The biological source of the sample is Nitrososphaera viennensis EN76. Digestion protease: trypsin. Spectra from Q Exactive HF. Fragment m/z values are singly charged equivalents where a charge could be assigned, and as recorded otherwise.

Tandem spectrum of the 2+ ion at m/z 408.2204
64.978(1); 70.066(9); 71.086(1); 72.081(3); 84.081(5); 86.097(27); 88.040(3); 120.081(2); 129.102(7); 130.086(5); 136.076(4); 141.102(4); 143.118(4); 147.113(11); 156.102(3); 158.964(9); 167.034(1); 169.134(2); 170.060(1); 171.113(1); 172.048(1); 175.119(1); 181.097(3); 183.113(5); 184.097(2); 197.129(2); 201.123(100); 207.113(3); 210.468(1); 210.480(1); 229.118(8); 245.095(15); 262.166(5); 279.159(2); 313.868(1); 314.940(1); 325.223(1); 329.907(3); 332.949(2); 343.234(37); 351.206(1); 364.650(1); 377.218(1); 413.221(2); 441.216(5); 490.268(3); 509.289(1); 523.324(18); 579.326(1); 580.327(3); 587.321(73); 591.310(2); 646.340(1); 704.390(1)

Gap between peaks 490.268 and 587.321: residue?
The match is proline (P): gap 97.053, residue mass 97.053.

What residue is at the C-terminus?
Lysine (K)

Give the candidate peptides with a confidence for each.
DLPM(ox)PVK (prob. 95%)

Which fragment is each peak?
70.066 is imm. P | 72.081 is imm. V | 84.081 is imm. K-NH3 | 86.097 is imm. L/I | 88.040 is a1 | 129.102 is y1-H2O | 130.086 is y1-NH3 | 147.113 is y1 | 169.134 is internal PV-CO | 197.129 is internal PV | 201.123 is a2 | 229.118 is b2 | 245.095 is internal PM(ox) | 325.223 is y3-H2O | 343.234 is y3 | 441.216 is internal PM(ox)PV | 490.268 is y4 | 523.324 is y5-CH4SO | 587.321 is y5

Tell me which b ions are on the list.
b2.